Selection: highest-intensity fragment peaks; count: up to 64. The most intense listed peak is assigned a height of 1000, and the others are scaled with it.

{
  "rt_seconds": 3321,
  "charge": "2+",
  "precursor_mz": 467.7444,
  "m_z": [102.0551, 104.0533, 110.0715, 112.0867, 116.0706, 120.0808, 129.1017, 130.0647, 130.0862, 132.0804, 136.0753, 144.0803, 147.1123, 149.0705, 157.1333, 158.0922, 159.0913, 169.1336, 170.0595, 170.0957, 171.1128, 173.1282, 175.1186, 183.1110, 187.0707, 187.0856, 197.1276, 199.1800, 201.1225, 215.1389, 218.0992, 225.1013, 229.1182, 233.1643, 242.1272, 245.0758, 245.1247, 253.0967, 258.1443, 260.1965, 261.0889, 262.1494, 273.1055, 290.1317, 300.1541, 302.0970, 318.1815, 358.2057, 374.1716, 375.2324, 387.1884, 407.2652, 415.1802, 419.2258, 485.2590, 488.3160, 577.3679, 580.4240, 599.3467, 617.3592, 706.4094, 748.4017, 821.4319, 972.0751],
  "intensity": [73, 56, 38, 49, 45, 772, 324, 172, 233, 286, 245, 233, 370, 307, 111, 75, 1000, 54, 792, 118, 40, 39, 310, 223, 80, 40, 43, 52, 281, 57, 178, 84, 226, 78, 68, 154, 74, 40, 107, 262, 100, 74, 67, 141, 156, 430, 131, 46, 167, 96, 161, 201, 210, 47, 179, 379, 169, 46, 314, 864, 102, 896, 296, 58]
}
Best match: WMELISR
Confidence: secure
Lower-ranked matches: n/a
Mods: none; Monoisotopic mass: 933.4742 Da; Mass error: +0.0 ppm; Share of listed intensity explained: 35%; Bond coverage: 6 of 6; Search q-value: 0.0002; From protein: MobA-like NTP transferase domain-containing protein (HMPREF9195_01020, A0AA87TGV1); Protein positions: 306-312; Residues the ladder does not order: none
Assigned peaks:
* 175.1186 = y1
* 262.1494 = y2
* 375.2324 = y3
* 488.3160 = y4
* 617.3592 = y5
* 748.4017 = y6
* 158.0922 = y1-17
* 245.1247 = y2-17
* 358.2057 = y3-17
* 599.3467 = y5-18
* 290.1317 = a2
* 374.1716 = int. MEL
* 102.0551 = E immonium
* 104.0533 = M immonium
* 112.0867 = R-17 immonium
* 159.0913 = W immonium
Likely also present: LDEGLFLK [z=2] - y1 147.1123, b2 229.1182, y2 260.1965, y3 407.2652, b4 415.1802, y5 577.3679, y6 706.4094, y7 821.4319

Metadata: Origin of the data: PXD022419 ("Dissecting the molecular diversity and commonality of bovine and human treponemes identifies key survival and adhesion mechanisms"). The peptides result from digestion with trypsin. MS used: Q Exactive.